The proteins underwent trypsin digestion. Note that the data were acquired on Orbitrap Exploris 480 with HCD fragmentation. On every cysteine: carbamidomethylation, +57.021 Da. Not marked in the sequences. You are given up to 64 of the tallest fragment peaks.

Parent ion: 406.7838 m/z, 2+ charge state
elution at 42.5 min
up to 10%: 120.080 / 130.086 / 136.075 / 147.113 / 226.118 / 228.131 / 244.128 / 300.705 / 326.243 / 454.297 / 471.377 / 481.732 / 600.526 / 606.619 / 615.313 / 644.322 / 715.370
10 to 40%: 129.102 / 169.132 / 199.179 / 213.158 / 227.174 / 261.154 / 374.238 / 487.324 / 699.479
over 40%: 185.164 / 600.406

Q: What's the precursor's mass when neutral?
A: A neutral mass of 811.553 Da follows from (m/z − 1.00728) × 2.

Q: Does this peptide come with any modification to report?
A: No.

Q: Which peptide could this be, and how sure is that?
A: LVLLLNK
Conf.: 95%

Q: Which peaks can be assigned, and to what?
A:
y1 +K 147.113
y2 +N 261.154
y3 +L 374.238
y4 +L 487.324
y5 +L 600.406
y5 2+ 300.705
y6 +V 699.479
b2 +LV 213.158
b3 +L 326.243
y1-H2O 129.102
y1-NH3 130.086
y2-NH3 244.128
a2 185.164
internal LL-CO 199.179
internal LL 227.174
internal LN 228.131
internal LLLN 454.297

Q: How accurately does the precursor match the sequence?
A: -0.1 ppm, based on a calculated m/z of 406.7838.

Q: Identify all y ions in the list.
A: y1, y2, y3, y4, y5 and y6.

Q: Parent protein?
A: Guanine nucleotide-binding protein-like 3 homolog (nst-1, Q21086), residues 179 to 185 (not unique: other genes encoding it, 1).